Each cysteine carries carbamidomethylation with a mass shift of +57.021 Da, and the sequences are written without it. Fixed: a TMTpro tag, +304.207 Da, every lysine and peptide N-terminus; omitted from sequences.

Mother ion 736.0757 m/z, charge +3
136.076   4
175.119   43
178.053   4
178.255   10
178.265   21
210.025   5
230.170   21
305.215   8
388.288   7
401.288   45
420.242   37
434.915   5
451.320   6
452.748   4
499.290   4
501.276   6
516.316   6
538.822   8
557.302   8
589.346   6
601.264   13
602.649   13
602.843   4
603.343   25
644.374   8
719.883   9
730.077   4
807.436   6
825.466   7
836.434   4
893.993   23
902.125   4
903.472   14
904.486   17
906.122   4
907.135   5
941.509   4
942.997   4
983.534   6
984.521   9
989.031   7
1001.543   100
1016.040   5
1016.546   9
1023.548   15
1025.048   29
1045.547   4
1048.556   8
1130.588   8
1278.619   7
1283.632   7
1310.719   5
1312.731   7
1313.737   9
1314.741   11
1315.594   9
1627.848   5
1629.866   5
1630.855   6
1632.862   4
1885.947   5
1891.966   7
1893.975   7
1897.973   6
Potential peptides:
1) DHSKEPPYGADILR (very high)
Mods: only the fixed ones
Chemical formula: C86[13C]14H158N22[15N]4O29
Calculated monoisotopic mass: 2205.2039 Da
Precursor mass error: +0.6 ppm
Bond coverage: 10 of 13
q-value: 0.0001
Source protein: Isoleucine--tRNA ligase, mitochondrial (Iars2, Q8BIJ6)
Position in protein: 684-697
Precursor neutral mass: 2205.205 Da
Order not fixed by the main ion series: S3-K4, G9-A10
Explained peaks: [(136.076, "Imm-Y"), (175.119, "y1"), (305.215, "tag ion"), (401.288, "y3"), (420.242, "b1"), (452.748, "y8(2+)"), (499.290, "y4-17"), (501.276, "y9(2+)"), (516.316, "y4"), (538.822, "b4(2+)"), (557.302, "b2"), (601.264, "PPYGAD internal"), (603.343, "b5(2+)"), (644.374, "y6"), (730.077, "parent-18(3+)"), (807.436, "y7"), (825.466, "y12(2+)"), (893.993, "y13(2+)"), (903.472, "b11(2+)"), (904.486, "y8"), (983.534, "y9-18"), (984.521, "y9-17"), (1001.543, "y9"), (1016.546, "b13(2+)"), (1130.588, "y10")]

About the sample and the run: The sample was taken from Mus musculus. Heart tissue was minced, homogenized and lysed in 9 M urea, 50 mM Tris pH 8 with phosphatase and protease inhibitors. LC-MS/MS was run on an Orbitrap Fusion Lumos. Experimental condition: material: heart. Proteolytic enzyme: trypsin. Fragmentation: HCD; instrument: Orbitrap Fusion Lumos.